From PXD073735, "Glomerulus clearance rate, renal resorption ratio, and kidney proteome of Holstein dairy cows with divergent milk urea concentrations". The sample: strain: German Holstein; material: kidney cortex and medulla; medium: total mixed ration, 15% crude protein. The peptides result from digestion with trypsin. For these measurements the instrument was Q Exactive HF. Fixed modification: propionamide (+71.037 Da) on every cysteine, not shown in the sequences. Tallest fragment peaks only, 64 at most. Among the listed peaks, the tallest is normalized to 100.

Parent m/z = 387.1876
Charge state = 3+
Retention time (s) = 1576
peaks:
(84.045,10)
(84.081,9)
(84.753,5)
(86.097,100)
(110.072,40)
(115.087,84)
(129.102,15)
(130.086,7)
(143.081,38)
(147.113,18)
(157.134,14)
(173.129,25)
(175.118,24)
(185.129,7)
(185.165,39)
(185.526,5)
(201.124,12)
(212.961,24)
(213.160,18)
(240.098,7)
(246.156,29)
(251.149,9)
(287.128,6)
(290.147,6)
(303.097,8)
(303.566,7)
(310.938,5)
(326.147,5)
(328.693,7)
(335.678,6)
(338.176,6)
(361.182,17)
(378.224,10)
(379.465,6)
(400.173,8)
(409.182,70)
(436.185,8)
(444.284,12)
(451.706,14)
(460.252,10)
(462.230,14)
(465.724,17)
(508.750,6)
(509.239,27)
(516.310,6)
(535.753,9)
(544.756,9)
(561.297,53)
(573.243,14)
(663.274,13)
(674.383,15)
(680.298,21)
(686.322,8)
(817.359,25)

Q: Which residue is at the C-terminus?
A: Arginine (R).

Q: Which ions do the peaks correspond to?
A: 175.118 y1, 361.182 y3, 462.230 y4, 680.298 y5, 817.359 y6, 409.182 y6²⁺, 465.724 y7²⁺, 509.239 y8²⁺, 544.756 y9²⁺, 143.081 b2, 663.274 y5-NH3, 400.173 y6-H2O²⁺, 535.753 y9-H2O²⁺, 115.087 a2, 173.129 int SL-CO, 201.124 int SL, 251.149 int LH, 84.045 imm. E-H2O, 86.097 imm. L/I, 110.072 imm. H

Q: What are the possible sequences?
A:
* AASLHW(+31.99)TGER (prob. 90%)

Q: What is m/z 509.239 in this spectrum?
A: The ion y8²⁺ accounts for m/z 509.239: the last 8 residues (SLHWTGER), charge 2+.

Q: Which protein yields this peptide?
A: Succinate dehydrogenase [ubiquinone] cytochrome b small subunit, mitochondrial (SDHD, Q95123), residues 60 to 69.